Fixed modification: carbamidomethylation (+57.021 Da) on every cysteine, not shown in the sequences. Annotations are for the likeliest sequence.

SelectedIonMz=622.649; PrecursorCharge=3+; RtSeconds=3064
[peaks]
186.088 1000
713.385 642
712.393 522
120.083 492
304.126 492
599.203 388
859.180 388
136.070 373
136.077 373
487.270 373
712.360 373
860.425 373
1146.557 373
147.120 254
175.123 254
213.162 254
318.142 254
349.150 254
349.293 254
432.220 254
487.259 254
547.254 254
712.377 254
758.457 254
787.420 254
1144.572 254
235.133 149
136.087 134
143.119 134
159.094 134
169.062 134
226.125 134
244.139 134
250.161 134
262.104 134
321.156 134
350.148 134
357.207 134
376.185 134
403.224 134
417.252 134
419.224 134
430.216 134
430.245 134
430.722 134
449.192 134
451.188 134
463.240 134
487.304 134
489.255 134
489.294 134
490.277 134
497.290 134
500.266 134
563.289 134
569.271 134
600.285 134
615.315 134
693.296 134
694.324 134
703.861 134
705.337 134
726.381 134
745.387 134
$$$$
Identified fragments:
mz,ion
175.12,y1 +R
430.25,y4 +PTG
487.26,y5 +G
244.14,y5^2
615.32,y6 +Q
712.38,y7 +P
430.22,y8^2 +F
1144.57,y11 +GID
186.09,b2 +AN
349.15,b3 +Y
235.13,y5-H2O^2
694.32,y13-NH3^2
169.06,b2-NH3
705.34,b6-NH3
321.16,a3
318.14,internal PYG
376.19,internal IDF
120.08,Imm-F
136.08,Imm-Y
350.15,b3 iso1
430.72,y8^2 iso1
Sequences that fit:
1. ANYLPYGIDFPQGPTGR	99%
Modifications: none
Calculated mass: 1864.9108 Da
Intensity explained: 34%
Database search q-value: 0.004
Measured neutral mass: 1864.925 Da
Residues whose order the peaks leave open: A1-N2, L4-Y6, G7-D9, P14-G16

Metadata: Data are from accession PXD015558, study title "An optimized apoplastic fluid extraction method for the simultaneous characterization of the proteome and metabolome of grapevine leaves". The sample originates from Vitis vinifera. The study optimises a vacuum-infiltration-centrifugation method to extract apoplastic fluid from grapevine leaves for simultaneous proteome and metabolome profiling. Two cultivars, Trincadeira and Regent, were sampled from clonal plants. Proteins were fractionated by 1D gel and digested in-gel. The sample: material: leaf apoplastic fluid; extract: apoplastic proteins, methanol/ammonium acetate precipitated, in-gel trypsin digest. The proteins were cleaved with trypsin. The peptides were measured on TripleTOF 6600.